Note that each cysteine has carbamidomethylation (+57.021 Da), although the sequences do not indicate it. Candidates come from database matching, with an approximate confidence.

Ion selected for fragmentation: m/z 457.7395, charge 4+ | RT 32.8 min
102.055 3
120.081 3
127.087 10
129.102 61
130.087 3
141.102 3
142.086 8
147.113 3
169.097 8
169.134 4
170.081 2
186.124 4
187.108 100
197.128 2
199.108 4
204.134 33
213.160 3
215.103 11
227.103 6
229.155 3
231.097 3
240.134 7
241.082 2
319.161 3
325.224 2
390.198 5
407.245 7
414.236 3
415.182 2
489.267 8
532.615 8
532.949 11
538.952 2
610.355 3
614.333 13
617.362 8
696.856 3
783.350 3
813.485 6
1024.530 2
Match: DVEEKPESTPVKVADGK
Conf.: 0.99
Molecular formula: C78H130N20O30
Calculated monoisotopic mass: 1826.9262 Da
Precursor error: +1.5 ppm
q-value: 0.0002
Order not shown by the fragments: D1-V2, E3-K5, P6-T9, P10-V11
Ion assignments: 102.055 E immonium | 129.102 y1-H2O | 130.087 y1-NH3 | 147.113 y1 | 169.134 internal PV-CO | 186.124 y2-H2O | 187.108 a2 | 197.128 internal PV | 199.108 internal TP | 204.134 y2 | 215.103 b2 | 227.103 internal PE | 319.161 y3 | 325.224 internal PVK | 390.198 y4 | 407.245 y8 2+ | 414.236 internal KVAD | 415.182 internal PEST | 489.267 y5 | 610.355 internal PVKVAD | 614.333 y12 2+ | 617.362 y6 | 813.485 y8

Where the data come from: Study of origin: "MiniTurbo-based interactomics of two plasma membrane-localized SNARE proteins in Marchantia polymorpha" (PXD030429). The sample comes from Marchantia polymorpha. Proteolysis: trypsin. Fragment spectra were generated by HCD and measured on Q Exactive.